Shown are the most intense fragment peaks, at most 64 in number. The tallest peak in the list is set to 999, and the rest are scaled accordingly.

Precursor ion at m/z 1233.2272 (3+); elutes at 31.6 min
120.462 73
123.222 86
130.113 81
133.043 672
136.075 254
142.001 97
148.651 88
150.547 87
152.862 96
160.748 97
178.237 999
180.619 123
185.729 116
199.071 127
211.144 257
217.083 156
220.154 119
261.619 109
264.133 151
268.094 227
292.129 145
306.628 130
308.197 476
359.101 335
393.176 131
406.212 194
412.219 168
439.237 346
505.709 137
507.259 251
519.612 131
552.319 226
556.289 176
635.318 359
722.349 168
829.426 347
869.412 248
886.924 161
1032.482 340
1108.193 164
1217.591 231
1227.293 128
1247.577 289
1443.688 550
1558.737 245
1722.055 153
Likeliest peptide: DTC[+57.0215]PPLMLYNPTTYQMDVNPEGKYSFGATC[+57.0215]VK - probable
Molecular formula: C162H245N39O52S4
Monoisotopic mass: 3696.6609 Da
Precursor error: -0.3 ppm
Intensity explained: 52%
Backbone bonds with an ion: 8 of 31
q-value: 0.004
From protein: Epidermal growth factor receptor (EGFR, P00533)
Organism: Homo sapiens
Observed mass: 3696.660 Da
Fragment matches:
120.462 73 none
123.222 86 none
130.113 81 none
133.043 672 Imm-C(cam)
136.075 254 Imm-Y
142.001 97 none
148.651 88 none
150.547 87 none
152.862 96 none
160.748 97 none
178.237 999 none
180.619 123 none
185.729 116 none
199.071 127 b2-H2O
211.144 257 none
217.083 156 b2
220.154 119 none
261.619 109 none
264.133 151 none
268.094 227 none
292.129 145 int SFG
306.628 130 none
308.197 476 int PPL
359.101 335 b3-H2O
393.176 131 int TYQ
406.212 194 y3
412.219 168 int PEGK
439.237 346 int PPLM
505.709 137 none
507.259 251 y4
519.612 131 none
552.319 226 int PPLML
556.289 176 none
635.318 359 y6
722.349 168 y13²⁺
829.426 347 none
869.412 248 y8
886.924 161 none
1032.482 340 y9
1108.193 164 none
1217.591 231 y11
1227.293 128 none
1247.577 289 none
1443.688 550 y13
1558.737 245 none
1722.055 153 none

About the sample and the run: Origin (species): Homo sapiens. Conditions of this sample: material: EGFR immunoprecipitate from colorectal cancer cells (in-gel digest); extract: EGFR immunoprecipitation, ~170 kDa gel band. Digestion protease: trypsin. The fragmentation method was HCD, and the measurements were made on Orbitrap Fusion.